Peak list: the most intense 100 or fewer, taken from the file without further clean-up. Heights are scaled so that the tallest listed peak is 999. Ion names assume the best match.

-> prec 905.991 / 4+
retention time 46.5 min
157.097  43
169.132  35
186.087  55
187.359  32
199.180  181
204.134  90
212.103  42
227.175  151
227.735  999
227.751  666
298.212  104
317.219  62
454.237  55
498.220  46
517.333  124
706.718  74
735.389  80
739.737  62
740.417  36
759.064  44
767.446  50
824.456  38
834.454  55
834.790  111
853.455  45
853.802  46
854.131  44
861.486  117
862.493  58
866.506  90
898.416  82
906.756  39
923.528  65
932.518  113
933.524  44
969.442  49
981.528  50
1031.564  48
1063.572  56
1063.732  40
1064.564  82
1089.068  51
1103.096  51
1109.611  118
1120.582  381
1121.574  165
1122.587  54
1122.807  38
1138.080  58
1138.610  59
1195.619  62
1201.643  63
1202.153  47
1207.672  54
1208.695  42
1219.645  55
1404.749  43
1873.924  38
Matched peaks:
1120.582	y11
199.180	a2
227.175	b2
517.333	y5
861.486	y8
932.518	y9
298.212	b3
204.134	y2
1201.643	b24^2
1195.619	b12
317.219	y3
862.493	y8 iso1
1063.572	y10
454.237	internal-PNNK
1219.645	y12
981.528	b19^2
1202.153	b24^2 iso1
498.220	internal-PVADD
933.524	y9 iso1
Top hit: LIAPVADDETAVPNNKITVVGVGQVGMAC(cam)AISILGK (prob. 0.90)
Modifications: carbamidomethylation on C29
Elemental formula: C158H270N42O50S2
Matched intensity: 33%
Bonds covered: 12 of 35

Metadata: Digestion was done with trypsin. Fragmentation used: HCD.